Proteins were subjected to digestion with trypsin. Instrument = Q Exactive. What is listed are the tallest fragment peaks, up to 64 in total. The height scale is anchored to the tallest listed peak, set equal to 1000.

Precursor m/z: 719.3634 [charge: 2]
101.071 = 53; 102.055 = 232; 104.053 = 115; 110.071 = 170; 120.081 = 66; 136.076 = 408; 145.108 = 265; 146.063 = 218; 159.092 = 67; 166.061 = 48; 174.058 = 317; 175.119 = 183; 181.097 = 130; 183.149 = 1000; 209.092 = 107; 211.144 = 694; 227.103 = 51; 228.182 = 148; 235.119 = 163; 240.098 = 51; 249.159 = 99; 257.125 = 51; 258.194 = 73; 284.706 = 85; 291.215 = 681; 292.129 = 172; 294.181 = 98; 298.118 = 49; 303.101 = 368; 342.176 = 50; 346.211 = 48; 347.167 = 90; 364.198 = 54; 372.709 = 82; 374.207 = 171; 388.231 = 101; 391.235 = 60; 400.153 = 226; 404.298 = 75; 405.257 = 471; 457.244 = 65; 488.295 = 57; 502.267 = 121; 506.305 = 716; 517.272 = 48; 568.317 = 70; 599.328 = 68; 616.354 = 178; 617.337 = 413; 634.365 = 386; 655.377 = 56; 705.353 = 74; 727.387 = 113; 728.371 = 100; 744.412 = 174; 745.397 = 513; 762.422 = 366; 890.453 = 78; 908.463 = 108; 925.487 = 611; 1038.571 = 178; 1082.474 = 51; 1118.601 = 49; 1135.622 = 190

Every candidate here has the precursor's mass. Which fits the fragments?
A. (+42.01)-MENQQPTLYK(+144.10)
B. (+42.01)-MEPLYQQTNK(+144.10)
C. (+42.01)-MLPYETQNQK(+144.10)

Candidate B, (+42.01)-MEPLYQQTNK(+144.10). b and y ion matches: 5 for A, 12 for B and 3 for C.

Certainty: near certain, 99%
Identified fragments: 101.071 [immonium Q]; 102.055 [immonium E]; 104.053 [immonium M]; 136.076 [immonium Y]; 145.108 [intact tag]; 146.063 [a1]; 174.058 [b1]; 183.149 [internal PL-CO]; 209.092 [internal EP-H2O]; 211.144 [internal PL]; 227.103 [internal EP]; 257.125 [internal QQ]; 291.215 [y1]; 292.129 [internal YQ]; 303.101 [b2]; 372.709 [y5-H2O²⁺]; 374.207 [internal PLY]; 388.231 [y2-NH3]; 400.153 [b3]; 405.257 [y2]; 488.295 [y3-H2O]; 502.267 [internal PLYQ]; 506.305 [y3]; 568.317 [y8²⁺]; 616.354 [y4-H2O]; 617.337 [y4-NH3]; 634.365 [y4]; 744.412 [y5-H2O]; 745.397 [y5-NH3]; 762.422 [y5]; 908.463 [y6-NH3]; 925.487 [y6]; 1038.571 [y7]; 1118.601 [y8-NH3]; 1135.622 [y8]